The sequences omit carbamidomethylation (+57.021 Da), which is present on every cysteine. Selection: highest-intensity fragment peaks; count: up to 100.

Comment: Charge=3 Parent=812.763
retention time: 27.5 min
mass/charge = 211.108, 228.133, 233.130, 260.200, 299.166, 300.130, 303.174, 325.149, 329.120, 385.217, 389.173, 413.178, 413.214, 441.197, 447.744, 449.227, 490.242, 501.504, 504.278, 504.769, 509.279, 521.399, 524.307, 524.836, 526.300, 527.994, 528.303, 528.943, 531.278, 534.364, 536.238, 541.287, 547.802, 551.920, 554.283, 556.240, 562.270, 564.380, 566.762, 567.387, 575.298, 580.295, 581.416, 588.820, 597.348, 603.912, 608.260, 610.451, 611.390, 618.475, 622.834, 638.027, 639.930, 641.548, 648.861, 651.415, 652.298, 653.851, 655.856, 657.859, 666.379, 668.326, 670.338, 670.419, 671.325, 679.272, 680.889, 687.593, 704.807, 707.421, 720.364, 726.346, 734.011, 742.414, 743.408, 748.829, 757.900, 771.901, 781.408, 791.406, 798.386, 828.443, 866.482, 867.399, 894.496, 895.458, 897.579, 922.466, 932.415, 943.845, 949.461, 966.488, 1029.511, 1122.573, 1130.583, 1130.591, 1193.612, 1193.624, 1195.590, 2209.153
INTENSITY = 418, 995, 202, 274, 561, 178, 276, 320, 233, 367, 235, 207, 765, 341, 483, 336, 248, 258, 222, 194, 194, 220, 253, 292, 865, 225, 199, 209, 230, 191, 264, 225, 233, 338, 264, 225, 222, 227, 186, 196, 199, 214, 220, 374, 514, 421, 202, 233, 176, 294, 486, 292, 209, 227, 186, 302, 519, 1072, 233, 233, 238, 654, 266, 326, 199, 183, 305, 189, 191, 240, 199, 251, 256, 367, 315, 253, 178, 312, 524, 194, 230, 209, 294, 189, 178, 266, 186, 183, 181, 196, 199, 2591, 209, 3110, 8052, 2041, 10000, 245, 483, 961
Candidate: LNPDDLLLNNAIPYQFATYLK
Estimated confidence: very strong, 99%
Elemental formula: C114H174N26O33
Monoisotopic mass: 2435.2737 Da
Cleavages seen: 10 of 20
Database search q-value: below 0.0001
Protein match: Casein kinase I homolog 3 (YCK3, P39962)
Position in protein: 275-295
Protein's organism: Saccharomyces cerevisiae
Precursor neutral mass: 2435.267 Da
Residues the ladder does not order: L1-N2, P3-L6, P13-Q15, F16-A17, T18-Y19, L20-K21
Interpreted peaks: 260.20 = y2, 524.31 = y4, 742.41 = y6, 1130.59 = y9, 657.86 = y11++, 771.90 = y13++, 828.44 = y14++, 2209.15 = y19, 228.13 = b2, 668.33 = b6, 781.41 = b7, 894.50 = b8, 1122.57 = b10, 1193.61 = b11, 648.86 = y11-H2O++, 211.11 = b2-NH3, 300.13 = internal NNA, 413.21 = internal LNNA, 441.20 = internal PDDL, 554.28 = internal PDDLL

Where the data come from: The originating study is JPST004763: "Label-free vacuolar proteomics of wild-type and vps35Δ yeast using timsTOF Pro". Material from Saccharomyces cerevisiae was analysed. Recorded for this sample: strain: BY4741; material: isolated vacuoles; genotype: vps35 deletion; time: stationary phase. Digest: trypsin. Measurements were performed with timsTOF Pro as the instrument.